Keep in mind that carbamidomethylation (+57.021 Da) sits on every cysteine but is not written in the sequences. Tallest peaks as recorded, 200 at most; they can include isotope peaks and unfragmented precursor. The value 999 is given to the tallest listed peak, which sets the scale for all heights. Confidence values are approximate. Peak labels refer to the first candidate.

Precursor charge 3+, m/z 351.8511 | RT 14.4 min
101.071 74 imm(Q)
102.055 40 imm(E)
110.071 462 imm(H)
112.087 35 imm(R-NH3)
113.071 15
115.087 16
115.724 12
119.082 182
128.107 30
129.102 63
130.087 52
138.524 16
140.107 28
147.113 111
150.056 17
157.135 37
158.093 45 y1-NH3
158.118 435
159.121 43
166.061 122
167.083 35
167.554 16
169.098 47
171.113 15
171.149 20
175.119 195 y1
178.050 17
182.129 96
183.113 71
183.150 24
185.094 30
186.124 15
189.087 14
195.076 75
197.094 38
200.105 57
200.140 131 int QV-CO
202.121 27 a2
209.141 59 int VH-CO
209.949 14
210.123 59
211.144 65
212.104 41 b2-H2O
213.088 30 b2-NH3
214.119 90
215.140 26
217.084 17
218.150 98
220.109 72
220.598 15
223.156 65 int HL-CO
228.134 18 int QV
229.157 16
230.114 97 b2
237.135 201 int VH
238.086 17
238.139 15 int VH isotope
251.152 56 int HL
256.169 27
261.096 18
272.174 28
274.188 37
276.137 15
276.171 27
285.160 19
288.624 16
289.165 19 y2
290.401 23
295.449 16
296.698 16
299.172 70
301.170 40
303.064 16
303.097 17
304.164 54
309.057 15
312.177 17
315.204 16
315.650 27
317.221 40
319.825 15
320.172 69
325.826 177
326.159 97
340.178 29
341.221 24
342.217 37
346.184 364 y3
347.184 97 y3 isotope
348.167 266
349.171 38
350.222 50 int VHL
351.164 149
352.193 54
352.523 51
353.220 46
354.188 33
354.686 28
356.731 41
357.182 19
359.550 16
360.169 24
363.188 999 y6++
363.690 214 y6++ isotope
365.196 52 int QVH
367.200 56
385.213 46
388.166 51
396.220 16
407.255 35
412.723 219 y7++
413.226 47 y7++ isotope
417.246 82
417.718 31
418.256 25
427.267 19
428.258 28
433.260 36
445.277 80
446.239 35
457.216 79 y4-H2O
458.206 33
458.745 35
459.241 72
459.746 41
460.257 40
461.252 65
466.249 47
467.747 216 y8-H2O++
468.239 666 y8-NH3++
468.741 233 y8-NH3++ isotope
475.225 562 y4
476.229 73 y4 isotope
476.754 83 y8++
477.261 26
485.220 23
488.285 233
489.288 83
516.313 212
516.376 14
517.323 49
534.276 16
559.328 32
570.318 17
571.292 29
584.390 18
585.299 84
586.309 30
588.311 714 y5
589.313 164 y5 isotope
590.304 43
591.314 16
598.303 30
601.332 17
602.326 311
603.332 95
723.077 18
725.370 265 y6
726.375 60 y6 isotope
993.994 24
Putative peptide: TQVHLEGNR, probability 99%
Elemental formula: C43H72N16O15
Bonds covered: 8 of 8
Species: Homo sapiens

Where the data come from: Source organism: Homo sapiens. Proteins were proteolysed with trypsin. The spectra were recorded with HCD fragmentation.